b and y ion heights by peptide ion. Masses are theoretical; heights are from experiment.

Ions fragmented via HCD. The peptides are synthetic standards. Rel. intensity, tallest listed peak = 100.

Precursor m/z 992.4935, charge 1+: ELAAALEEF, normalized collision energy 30
```
	166.09 16 <y1>
	243.13 50 <b2>
	314.17 73 <b3>
	385.21 100 <b4>
	456.25 95 <b5>
	569.33 22 <b6>
	698.37 16 <b7>
```

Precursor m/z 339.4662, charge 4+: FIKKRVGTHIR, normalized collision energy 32
```
	175.12 25 <y1>
	213.13 9 <y3^2+>
	263.66 1 <y4^2+>
	288.20 22 <y2>
	322.87 3 <y8^3+>
	365.57 21 <y9^3+>
	403.26 16 <y10^3+>
	419.75 12 <y7^2+>
	425.26 9 <y3>
	483.80 100 <y8^2+>
	526.31 2 <y4>
	547.85 65 <y9^2+>
	583.33 4 <y5>
	682.40 5 <y6>
```

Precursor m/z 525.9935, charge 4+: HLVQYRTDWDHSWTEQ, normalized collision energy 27
```
	147.08 100 <y1>
	251.15 26 <b2>
	276.12 1 <y2>
	350.22 4 <b3>
	399.22 1 <b6^2+>
	478.28 1 <b4>
	484.57 11 <b11^3+>
	507.26 10 <b8^2+>
	513.58 32 <b12^3+>
	575.60 25 <b13^3+>
	609.29 41 <b14^3+>
	652.30 74 <b15^3+>
	657.81 16 <b10^2+>
	726.34 16 <b11^2+>
	769.86 26 <b12^2+>
	862.90 2 <b13^2+>
	913.42 2 <b14^2+>
	1314.62 2 <b10>
```

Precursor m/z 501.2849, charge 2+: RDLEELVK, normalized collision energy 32
```
	147.11 45 <y1>
	246.18 21 <y2>
	272.14 3 <b2>
	322.16 3 <b5^2+>
	359.27 4 <y3>
	385.22 4 <b3>
	488.31 3 <y4>
	514.26 18 <b4>
	643.30 98 <b5>
	730.43 2 <y6>
	756.39 100 <b6>
	845.46 2 <y7>
	855.46 41 <b7>
```

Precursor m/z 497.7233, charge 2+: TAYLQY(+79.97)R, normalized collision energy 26
```
	173.09 39 <b2>
	175.12 4 <y1>
	330.15 5 <y4^2+>
	336.16 23 <b3>
	411.68 41 <y5^2+>
	418.15 14 <y2>
	447.20 5 <y6^2+>
	449.24 2 <b4>
	546.21 63 <y3>
	659.29 74 <y4>
	822.35 100 <y5>
	893.39 7 <y6>
```

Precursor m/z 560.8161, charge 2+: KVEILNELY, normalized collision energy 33
```
	182.08 76 <y1>
	228.17 2 <b2>
	292.19 2 <b5^2+>
	295.17 16 <y2>
	349.22 2 <b6^2+>
	357.21 6 <b3>
	413.74 8 <b7^2+>
	583.38 27 <b5>
	697.42 29 <b6>
	826.47 100 <b7>
	939.55 28 <b8>
```

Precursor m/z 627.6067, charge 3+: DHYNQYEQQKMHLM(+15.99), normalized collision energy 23
```
	166.05 25 <y1>
	253.09 74 <b2>
	279.14 21 <y2>
	411.16 5 <b6^2+>
	416.16 13 <b3>
	466.23 15 <y7^2+>
	547.24 10 <y4>
	612.28 7 <y9^2+>
	658.26 18 <b5>
	675.33 9 <y5>
	733.33 35 <y11^2+>
	801.84 24 <b12^2+>
	803.39 8 <y6>
	814.86 100 <y12^2+>
	821.32 7 <b6>
	858.38 23 <b13^2+>
	931.45 11 <y7>
	950.36 12 <b7>
```